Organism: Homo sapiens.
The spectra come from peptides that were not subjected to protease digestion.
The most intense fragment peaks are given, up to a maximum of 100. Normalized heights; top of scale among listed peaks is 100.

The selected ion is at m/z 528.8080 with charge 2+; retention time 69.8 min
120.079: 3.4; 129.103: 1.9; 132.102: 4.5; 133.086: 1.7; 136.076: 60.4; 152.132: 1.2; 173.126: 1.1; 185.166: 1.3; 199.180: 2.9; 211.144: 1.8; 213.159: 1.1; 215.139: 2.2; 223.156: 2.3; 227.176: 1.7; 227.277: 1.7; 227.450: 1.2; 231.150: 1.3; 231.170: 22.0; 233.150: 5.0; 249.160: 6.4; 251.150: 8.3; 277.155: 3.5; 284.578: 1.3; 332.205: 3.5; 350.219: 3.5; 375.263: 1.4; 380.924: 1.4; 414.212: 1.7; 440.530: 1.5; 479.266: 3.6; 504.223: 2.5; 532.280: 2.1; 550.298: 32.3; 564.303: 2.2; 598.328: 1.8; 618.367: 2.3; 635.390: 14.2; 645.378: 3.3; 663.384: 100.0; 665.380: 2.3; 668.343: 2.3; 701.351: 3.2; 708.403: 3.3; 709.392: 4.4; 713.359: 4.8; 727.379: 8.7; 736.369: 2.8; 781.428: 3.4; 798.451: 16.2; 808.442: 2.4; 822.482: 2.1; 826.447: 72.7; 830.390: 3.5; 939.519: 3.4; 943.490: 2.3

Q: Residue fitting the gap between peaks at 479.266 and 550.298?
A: The observed gap, 71.032, agrees with the residue mass of alanine (A), 71.037.

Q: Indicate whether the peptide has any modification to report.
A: No, none to report.

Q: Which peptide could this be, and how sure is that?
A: {"HLVEALYLV": 0.99}

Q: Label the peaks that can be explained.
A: 136.076 -> immonium Y | 213.159 -> y2-H2O | 223.156 -> a2 | 231.170 -> y2 | 249.160 -> int LY-CO | 251.150 -> b2 | 277.155 -> int LY | 332.205 -> b3-H2O | 350.219 -> b3 | 479.266 -> b4 | 550.298 -> b5 | 635.390 -> a6 | 645.378 -> b6-H2O | 663.384 -> b6 | 798.451 -> a7 | 808.442 -> b7-H2O | 826.447 -> b7